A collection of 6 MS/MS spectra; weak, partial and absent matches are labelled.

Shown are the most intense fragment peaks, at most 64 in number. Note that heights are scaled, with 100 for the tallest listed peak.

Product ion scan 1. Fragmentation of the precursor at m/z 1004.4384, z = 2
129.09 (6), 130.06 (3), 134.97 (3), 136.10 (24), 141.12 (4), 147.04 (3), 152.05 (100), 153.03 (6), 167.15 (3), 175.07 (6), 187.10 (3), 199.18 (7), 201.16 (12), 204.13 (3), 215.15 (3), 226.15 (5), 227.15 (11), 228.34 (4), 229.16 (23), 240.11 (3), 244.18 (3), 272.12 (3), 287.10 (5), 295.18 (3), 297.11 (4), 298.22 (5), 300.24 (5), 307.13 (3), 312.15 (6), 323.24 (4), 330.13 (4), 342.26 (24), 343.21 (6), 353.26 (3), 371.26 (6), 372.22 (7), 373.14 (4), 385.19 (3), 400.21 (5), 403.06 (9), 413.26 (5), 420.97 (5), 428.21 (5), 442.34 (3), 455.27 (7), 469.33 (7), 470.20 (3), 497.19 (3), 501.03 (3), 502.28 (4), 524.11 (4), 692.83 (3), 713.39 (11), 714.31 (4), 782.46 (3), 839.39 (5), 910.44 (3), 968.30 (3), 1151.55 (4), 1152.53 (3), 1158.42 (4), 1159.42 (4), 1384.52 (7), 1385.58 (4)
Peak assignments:
  129.09 y1-H2O
  147.04 y1
  201.16 a2
  229.16 b2
  342.26 b3
  353.26 y3-H2O
  371.26 y3
  442.34 y4
  455.27 b4
  469.33 y9^2+
  692.83 y14-H3PO4^2+
  713.39 y7
  714.31 y7 13C
  782.46 y8-H3PO4
  1151.55 y11-H2O
  1158.42 y12-H3PO4
  1384.52 y14-H3PO4
ID: DIILAPESCEGS[+79.9663]PSSAHSK
Confidence in the match: high, 90%

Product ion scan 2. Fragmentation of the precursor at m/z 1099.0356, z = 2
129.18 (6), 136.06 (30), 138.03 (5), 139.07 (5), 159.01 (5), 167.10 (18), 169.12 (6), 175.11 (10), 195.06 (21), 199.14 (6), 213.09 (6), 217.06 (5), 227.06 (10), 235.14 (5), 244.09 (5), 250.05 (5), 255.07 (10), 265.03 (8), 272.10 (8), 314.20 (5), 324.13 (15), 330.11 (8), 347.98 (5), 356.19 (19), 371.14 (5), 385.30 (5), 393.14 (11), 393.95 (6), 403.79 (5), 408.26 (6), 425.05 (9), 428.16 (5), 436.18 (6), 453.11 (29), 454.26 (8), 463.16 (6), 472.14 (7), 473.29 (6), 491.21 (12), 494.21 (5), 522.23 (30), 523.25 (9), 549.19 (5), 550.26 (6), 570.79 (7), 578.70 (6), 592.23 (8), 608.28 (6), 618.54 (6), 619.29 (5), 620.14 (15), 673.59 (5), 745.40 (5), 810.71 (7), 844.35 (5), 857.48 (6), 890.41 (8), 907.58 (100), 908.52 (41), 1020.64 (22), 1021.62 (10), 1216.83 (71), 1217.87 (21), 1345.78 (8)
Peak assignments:
  175.11 y1
  199.14 b2
  255.07 y2-NH3
  272.10 y2
  385.30 y3
  425.05 b3-NH3
  522.23 b4-NH3
  523.25 b4-NH3 13C
  608.28 b5-H2O
  673.59 y12^2+
  907.58 y8
  908.52 y8 13C
  1020.64 y9
  1021.62 y9 13C
  1216.83 y11
  1217.87 y11 13C
  1345.78 y12
ID: [-17.0265]-QSY[+79.9663]PSPEEPVLPPQLSLPR
Confidence in the match: low, 45%
Could also be: [-17.0265]-QSYPS[+79.9663]PEEPVLPPQLSLPR (low, 45%); [-17.0265]-QS[+79.9663]YPSPEEPVLPPQLSLPR (very low, 5%)
The peaks do not settle the modification site.

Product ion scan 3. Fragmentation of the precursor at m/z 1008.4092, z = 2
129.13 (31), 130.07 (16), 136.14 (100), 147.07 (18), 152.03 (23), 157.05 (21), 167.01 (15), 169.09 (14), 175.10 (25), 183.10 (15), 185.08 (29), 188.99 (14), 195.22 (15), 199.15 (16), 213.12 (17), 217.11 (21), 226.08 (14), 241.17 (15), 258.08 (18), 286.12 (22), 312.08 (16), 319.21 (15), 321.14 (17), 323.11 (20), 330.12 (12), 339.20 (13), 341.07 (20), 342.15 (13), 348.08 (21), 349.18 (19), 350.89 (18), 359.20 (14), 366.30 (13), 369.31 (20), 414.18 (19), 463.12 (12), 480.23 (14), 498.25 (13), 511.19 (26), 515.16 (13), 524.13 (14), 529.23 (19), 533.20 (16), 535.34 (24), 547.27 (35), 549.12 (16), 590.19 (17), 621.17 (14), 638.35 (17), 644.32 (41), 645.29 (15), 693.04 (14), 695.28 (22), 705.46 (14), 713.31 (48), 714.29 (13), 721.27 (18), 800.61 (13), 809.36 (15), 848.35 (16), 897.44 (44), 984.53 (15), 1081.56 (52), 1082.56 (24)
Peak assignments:
  129.13 y1-H2O
  147.07 y1
  188.99 b2
  217.11 y2-NH3
  258.08 a3
  286.12 b3
  498.25 y9^2+
  529.23 b6-H3PO4 or y5-H2O
  547.27 y5
  695.28 y13^2+
  713.31 y7-H3PO4
  809.36 a8
  897.44 y9-H3PO4
  984.53 y10-H3PO4
  1081.56 y11-H3PO4
ID: MGPSSS[+79.9663]PIPSPSPS[+79.9663]PTDSK
Confidence in the match: low, 55%
Could also be: MGPSS[+79.9663]SPIPSPSPS[+79.9663]PTDSK (very low, 15%); MGPS[+79.9663]SSPIPSPSPS[+79.9663]PTDSK (very low, 15%); MGPSSS[+79.9663]PIPSPS[+79.9663]PSPTDSK (very low, 5%)
The peaks do not settle the modification site.

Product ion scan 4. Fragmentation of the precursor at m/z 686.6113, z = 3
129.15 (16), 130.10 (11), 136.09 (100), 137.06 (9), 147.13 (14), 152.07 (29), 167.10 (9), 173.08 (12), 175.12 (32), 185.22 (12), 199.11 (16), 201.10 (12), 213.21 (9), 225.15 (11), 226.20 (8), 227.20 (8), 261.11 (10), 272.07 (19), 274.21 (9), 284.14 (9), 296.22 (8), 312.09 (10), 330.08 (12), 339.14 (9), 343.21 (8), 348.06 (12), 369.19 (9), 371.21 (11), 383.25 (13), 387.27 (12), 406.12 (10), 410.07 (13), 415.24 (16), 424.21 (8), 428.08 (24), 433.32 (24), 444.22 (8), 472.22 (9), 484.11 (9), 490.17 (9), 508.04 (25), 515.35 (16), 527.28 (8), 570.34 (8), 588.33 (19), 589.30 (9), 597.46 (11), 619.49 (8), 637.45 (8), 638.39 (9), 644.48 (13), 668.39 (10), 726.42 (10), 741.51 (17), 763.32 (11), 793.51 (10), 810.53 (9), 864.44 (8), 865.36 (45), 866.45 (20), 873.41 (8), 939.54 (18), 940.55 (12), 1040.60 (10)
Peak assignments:
  175.12 y1
  199.11 b2-H2O
  274.21 y2
  371.21 y6^2+
  387.27 y3
  472.22 b5-H2O
  490.17 b5
  515.35 y4
  644.48 y5
  741.51 y6
  763.32 a8 or b14-H2O^2+
  810.53 y7-H3PO4
  939.54 y8-H3PO4
  940.55 y8-H3PO4 13C
  1040.60 y9-H3PO4
ID: ESDSAEGDETES[+79.9663]PEQLVR
Confidence in the match: high, 95%

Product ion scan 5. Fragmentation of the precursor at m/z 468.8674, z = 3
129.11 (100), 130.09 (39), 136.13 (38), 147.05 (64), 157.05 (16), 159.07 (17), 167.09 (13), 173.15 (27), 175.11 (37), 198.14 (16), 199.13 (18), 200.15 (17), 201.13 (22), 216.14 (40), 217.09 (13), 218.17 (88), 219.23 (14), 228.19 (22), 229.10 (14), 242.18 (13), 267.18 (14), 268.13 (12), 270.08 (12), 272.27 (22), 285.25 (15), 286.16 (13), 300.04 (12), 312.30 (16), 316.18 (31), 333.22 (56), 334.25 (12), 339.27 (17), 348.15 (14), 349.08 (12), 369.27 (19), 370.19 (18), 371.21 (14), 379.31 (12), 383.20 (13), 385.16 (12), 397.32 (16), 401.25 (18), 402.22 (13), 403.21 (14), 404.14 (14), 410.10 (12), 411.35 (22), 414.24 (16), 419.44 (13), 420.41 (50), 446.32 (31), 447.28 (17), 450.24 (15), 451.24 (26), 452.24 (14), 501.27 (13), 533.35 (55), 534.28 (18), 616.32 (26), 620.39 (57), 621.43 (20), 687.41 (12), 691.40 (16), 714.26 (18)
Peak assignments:
  129.11 y1-H2O
  147.05 y1
  198.14 b2-H2O
  199.13 b2-NH3
  201.13 y2-NH3
  216.14 b2
  218.17 y2
  316.18 y3-NH3
  333.22 y3
  383.20 b3
  414.24 b4-H3PO4
  446.32 y4
  501.27 b5-H3PO4
  533.35 y5
  534.28 y5 13C
  616.32 b6-H3PO4
  620.39 y6
  621.43 y6 13C
  691.40 y7
  714.26 b6
ID: SKS[+79.9663]ESDASSLDAK
Confidence in the match: moderate, 80%
Could also be: SKSES[+79.9663]DASSLDAK (very low, 10%); S[+79.9663]KSESDASSLDAK (very low, 5%)
The peaks do not settle the modification site.

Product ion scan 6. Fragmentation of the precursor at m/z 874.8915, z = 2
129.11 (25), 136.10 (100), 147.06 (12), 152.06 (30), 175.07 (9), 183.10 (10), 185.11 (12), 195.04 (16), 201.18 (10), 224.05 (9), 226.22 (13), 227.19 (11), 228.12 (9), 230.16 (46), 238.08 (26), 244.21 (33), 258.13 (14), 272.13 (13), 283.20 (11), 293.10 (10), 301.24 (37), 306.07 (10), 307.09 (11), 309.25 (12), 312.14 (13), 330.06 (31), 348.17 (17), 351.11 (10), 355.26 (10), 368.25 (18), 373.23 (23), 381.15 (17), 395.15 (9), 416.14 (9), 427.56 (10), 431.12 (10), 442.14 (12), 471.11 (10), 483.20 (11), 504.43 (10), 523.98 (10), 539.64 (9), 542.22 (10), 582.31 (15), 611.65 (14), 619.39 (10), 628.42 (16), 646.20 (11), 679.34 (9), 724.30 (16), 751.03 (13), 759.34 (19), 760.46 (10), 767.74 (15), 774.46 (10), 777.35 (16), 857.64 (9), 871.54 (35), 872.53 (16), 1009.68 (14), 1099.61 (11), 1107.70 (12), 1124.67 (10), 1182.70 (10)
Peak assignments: -
ID: no confident match

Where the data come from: The analysed material came from Mus musculus. The peptides were measured on Orbitrap Fusion Lumos. MS2 resolution: low (0.5 m/z tolerance).